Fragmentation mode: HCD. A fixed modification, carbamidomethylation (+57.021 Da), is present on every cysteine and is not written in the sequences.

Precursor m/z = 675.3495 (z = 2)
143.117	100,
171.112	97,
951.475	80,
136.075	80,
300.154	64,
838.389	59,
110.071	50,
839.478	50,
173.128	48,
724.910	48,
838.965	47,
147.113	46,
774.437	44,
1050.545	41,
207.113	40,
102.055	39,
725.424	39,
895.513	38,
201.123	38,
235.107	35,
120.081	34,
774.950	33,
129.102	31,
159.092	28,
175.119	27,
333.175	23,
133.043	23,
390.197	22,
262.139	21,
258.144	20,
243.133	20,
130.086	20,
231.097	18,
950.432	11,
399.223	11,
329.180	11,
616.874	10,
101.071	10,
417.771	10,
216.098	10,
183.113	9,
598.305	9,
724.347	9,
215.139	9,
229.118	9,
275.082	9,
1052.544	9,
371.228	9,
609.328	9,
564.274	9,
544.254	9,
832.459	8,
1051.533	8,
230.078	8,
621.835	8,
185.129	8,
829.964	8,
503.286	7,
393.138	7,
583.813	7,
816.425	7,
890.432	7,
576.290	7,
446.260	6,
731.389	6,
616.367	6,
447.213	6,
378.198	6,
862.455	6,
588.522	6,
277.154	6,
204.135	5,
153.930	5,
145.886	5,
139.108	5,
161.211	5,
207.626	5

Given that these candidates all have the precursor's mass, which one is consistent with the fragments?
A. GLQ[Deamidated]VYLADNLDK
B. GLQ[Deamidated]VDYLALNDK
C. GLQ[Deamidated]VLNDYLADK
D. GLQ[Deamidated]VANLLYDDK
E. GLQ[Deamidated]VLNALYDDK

Answer: C
How many b and y ions does each candidate match? 7 for A, 7 for B, 12 for C, 7 for D and 9 for E.

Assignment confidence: 99%
Peak labels: y1 at 147.113 | y2 at 262.139 | y3 at 333.175 | y4 at 446.260 | y5 at 609.328 | y6 at 724.347 | y7 at 838.389 | y8 at 951.475 | y9 at 1050.545 | b2 at 171.112 | b3 at 300.154 | b4 at 399.223 | y1-H2O at 129.102 | y1-NH3 at 130.086 | a2 at 143.117 | a4 at 371.228 | internal-NDY at 393.138 | immonium Y at 136.075